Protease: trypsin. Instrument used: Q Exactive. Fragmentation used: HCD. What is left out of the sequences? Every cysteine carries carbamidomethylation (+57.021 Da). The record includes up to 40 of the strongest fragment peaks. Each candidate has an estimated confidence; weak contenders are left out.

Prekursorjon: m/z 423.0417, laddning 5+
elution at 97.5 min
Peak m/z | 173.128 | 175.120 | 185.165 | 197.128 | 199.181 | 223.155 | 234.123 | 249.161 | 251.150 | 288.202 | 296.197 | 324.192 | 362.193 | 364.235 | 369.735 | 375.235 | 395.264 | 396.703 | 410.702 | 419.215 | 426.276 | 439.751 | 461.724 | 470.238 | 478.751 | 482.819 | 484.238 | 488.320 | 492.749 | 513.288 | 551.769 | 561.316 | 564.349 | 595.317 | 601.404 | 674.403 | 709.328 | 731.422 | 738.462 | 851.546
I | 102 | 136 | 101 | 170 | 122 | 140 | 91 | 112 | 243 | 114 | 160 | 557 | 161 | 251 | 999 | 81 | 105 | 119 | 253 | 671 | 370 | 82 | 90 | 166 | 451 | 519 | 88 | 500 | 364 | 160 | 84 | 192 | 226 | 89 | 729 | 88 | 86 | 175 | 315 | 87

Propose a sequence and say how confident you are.
KSLEHQNFYLLHLSLLR, probability 99%

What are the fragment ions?
175.120	y1
288.202	y2
488.320	y4
601.404	y5
738.462	y6
369.735	y6^2
851.546	y7
426.276	y7^2
482.819	y8^2
564.349	y9^2
595.317	b5
362.193	b6^2
419.215	b7^2
492.749	b8^2
410.702	b7-17^2
484.238	b8-17^2
223.155	int. LH-28
251.150	int. LH
364.235	int. LLH

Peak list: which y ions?
y1, y2, y4, y5, y6, y7, y8 and y9.

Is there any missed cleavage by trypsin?
The peptide has 1, after K1.

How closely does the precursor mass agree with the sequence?
With a calculated m/z of 423.0410, the error comes to +1.6 ppm.

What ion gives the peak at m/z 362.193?
The annotation at m/z 362.193 is b6^2, which stands for the first 6 residues (KSLEHQ), charge 2+.